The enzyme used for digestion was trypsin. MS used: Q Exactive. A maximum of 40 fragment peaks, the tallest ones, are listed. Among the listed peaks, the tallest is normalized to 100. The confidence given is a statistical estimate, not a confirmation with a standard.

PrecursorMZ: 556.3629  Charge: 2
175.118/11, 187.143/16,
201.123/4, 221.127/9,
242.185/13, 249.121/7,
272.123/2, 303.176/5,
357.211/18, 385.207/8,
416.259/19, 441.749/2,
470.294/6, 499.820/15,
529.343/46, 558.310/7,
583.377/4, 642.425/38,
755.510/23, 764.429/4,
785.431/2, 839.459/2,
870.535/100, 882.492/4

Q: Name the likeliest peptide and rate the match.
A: LKDLIIIAGR
Conf.: 0.99
Close rivals: none close

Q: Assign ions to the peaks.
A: y1 at 175.12 | b2 at 242.19 | y3 at 303.18 | b3 at 357.21 | y4 at 416.26 | b4 at 470.29 | y9^2 at 499.82 | y5 at 529.34 | b5 at 583.38 | y6 at 642.43 | y7 at 755.51 | y8 at 870.54

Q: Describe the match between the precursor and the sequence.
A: The deviation from the calculated m/z of 556.3635 is -1.1 ppm.

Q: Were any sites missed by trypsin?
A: Missed cleavage count: 1; located after K2.

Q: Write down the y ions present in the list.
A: y1, y3, y4, y5, y6, y7, y8 and y9.